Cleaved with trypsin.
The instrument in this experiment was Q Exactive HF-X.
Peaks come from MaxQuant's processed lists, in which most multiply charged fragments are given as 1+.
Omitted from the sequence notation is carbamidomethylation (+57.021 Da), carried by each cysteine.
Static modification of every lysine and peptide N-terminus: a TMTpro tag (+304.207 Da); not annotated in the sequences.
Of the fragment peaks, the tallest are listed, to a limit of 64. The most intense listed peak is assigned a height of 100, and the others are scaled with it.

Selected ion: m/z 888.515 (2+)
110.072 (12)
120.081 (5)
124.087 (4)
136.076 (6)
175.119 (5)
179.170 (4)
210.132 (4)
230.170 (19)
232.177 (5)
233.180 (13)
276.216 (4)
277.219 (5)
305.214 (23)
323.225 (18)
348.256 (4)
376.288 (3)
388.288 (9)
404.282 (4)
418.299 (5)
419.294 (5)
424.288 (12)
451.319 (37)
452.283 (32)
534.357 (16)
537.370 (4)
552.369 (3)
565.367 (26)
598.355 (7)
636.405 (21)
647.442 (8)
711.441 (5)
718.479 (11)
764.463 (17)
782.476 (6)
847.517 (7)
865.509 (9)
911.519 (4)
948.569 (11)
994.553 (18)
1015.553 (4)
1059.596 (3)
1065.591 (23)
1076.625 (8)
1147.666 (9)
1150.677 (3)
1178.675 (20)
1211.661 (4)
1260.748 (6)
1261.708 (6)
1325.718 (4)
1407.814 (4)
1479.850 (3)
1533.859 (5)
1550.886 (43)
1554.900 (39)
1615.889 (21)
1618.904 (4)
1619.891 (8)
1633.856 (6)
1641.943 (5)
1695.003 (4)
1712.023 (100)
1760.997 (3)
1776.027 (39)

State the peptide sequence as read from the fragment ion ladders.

With m/z 888.515 and charge 2+, the precursor has a neutral mass of 1775.015 Da.

y fragments, read from the C-terminus, starting with one water and one proton (19.018):
y1 451.319: +432.301 = K(+304.21)
y2 598.355: +147.036 = M(+15.99)
y3 711.441: +113.086 = L/I
y4 782.476: +71.035 = A
y5 911.519: +129.043 = E
y 1211.661: +300.142 = a gap consistent with H + Y, or N + W
The last y ion falls 564.36 short of MH+, which corresponds to a gap consistent with F + L/I, after taking off the terminal +304.21

b series, N-terminal residue first, counted from a proton (1.007):
b1 452.283: +451.276 = F with the terminal +304.21
b2 565.367: +113.084 = L/I
b3 636.405: +71.038 = A
b4 764.463: +128.058 = Q
b5 865.509: +101.046 = T
b6 994.553: +129.044 = E
b7 1065.591: +71.038 = A
b8 1178.675: +113.084 = L/I
b9 1325.718: +147.043 = M(+15.99)
Last b ion to whole peptide (MH+, less water): 432.29 = K(+304.21)

The peptide comes out as FLAQTEALM(+15.99)K, calculated mass 1775.015 Da. These steps cannot tell L from I.

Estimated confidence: very high, 99%
Fragment matches: y1+ +K at 451.319 | y2+ +M(+15.99) at 598.355 | y3+ +L at 711.441 | y4+ +A at 782.476 | y5+ +E at 911.519 | y8+ +AQT at 1211.661 | b1+ +F at 452.283 | b2+ +L at 565.367 | b3+ +A at 636.405 | b4+ +Q at 764.463 | b5+ +T at 865.509 | b6+ +E at 994.553 | b7+ +A at 1065.591 | b8+ +L at 1178.675 | b9+ +M(+15.99) at 1325.718 | y2-CH4SO+ at 534.357 | y3-CH4SO+ at 647.442 | y4-CH4SO+ at 718.479 | y5-CH4SO+ at 847.517 | y6-CH4SO+ at 948.569 | y7-CH4SO+ at 1076.625 | y8-CH4SO+ at 1147.666 | y9-CH4SO+ at 1260.748 | b9-CH4SO+ at 1261.708 | a1+ at 424.288 | a2+ at 537.370 | a8+ at 1150.677 | parent+ at 1776.027 | imm(F) at 120.081 | intact tag at 305.214